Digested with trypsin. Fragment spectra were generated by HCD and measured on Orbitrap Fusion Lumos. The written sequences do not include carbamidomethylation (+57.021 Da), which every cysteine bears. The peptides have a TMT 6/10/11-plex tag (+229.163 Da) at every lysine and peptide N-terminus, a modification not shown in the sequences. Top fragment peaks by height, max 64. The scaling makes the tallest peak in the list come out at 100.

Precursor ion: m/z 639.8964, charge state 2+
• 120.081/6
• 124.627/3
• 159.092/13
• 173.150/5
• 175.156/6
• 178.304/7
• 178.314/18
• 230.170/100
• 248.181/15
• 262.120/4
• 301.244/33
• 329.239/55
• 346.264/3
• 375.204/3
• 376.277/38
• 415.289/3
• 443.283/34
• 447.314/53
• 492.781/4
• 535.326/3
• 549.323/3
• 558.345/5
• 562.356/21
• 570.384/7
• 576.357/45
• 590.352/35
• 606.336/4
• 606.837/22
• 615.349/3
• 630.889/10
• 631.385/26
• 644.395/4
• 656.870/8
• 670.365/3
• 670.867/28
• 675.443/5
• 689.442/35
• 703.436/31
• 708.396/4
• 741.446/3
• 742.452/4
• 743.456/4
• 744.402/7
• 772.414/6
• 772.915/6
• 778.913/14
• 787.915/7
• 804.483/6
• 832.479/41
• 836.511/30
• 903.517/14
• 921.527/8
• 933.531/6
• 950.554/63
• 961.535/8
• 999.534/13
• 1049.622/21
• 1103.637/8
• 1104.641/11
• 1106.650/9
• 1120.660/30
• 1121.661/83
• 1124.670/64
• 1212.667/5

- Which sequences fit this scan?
    VNFIEAK | near certain

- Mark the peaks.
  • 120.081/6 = Imm-F
• 124.627/3 = ?
• 159.092/13 = ?
• 173.150/5 = ?
• 175.156/6 = ?
• 178.304/7 = ?
• 178.314/18 = ?
• 230.170/100 = tag ion
• 248.181/15 = ?
• 262.120/4 = internal NF
• 301.244/33 = a1
• 329.239/55 = b1
• 346.264/3 = ?
• 375.204/3 = internal NFI
• 376.277/38 = y1
• 415.289/3 = a2
• 443.283/34 = b2
• 447.314/53 = y2
• 492.781/4 = ?
• 535.326/3 = ?
• 549.323/3 = ?
• 558.345/5 = y3-H2O
• 562.356/21 = a3
• 570.384/7 = ?
• 576.357/45 = y3
• 590.352/35 = b3
• 606.336/4 = ?
• 606.837/22 = ?
• 615.349/3 = ?
• 630.889/10 = prec-H2O++
• 631.385/26 = prec-NH3++
• 644.395/4 = ?
• 656.870/8 = ?
• 670.365/3 = ?
• 670.867/28 = ?
• 675.443/5 = a4
• 689.442/35 = y4
• 703.436/31 = b4
• 708.396/4 = ?
• 741.446/3 = ?
• 742.452/4 = ?
• 743.456/4 = ?
• 744.402/7 = ?
• 772.414/6 = ?
• 772.915/6 = ?
• 778.913/14 = ?
• 787.915/7 = ?
• 804.483/6 = a5
• 832.479/41 = b5
• 836.511/30 = y5
• 903.517/14 = b6
• 921.527/8 = ?
• 933.531/6 = y6-NH3
• 950.554/63 = y6
• 961.535/8 = ?
• 999.534/13 = ?
• 1049.622/21 = ?
• 1103.637/8 = ?
• 1104.641/11 = ?
• 1106.650/9 = ?
• 1120.660/30 = ?
• 1121.661/83 = ?
• 1124.670/64 = ?
• 1212.667/5 = ?